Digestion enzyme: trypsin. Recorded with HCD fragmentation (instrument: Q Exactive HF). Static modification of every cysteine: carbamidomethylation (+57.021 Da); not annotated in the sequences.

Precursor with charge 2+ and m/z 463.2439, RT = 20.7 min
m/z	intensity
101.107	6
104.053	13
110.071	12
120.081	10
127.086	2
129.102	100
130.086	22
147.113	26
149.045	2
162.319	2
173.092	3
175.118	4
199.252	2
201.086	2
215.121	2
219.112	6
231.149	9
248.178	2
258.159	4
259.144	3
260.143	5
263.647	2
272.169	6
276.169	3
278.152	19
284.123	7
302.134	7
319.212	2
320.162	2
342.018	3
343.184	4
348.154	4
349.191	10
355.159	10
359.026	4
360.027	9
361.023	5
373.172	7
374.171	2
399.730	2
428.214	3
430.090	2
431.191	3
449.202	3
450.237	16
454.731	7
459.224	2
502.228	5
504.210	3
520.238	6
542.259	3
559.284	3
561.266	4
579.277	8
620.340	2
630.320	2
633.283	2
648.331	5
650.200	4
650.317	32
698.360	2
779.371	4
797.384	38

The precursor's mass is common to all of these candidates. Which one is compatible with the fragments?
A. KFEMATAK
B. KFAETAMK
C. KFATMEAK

Candidate B.

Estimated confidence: 0.99
Assignments: 129.10 y(1)-H2O+ | 797.38 y(7)+ | 650.32 y(6)+ | 147.11 y(1)+ | 130.09 y(1)-NH3+ | 278.15 y(2)+ | 450.24 y(4)+ | 104.05 imm M | 349.19 y(3)+ | 120.08 imm F | 579.28 y(5)+ | 284.12 internal AET-H2O | 302.13 internal AET | 454.73 prec-NH3++ | 373.17 internal AETA | 101.11 a(1)+ | 219.11 internal FA | 648.33 b(6)+ | 260.14 y(2)-H2O+ | 779.37 b(7)+ | 258.16 b(2)-H2O+ | 348.15 internal FAE | 561.27 y(5)-H2O+ | 259.14 b(2)-NH3+ | 449.20 internal FAET | 276.17 b(2)+ | 559.28 b(5)-H2O+ | 173.09 internal TA | 201.09 internal AE | 630.32 b(6)-H2O+ | 319.21 a(3)+ | 620.34 a(6)+ | 248.18 a(2)+ | 633.28 y(6)-NH3+ | 459.22 b(4)-NH3+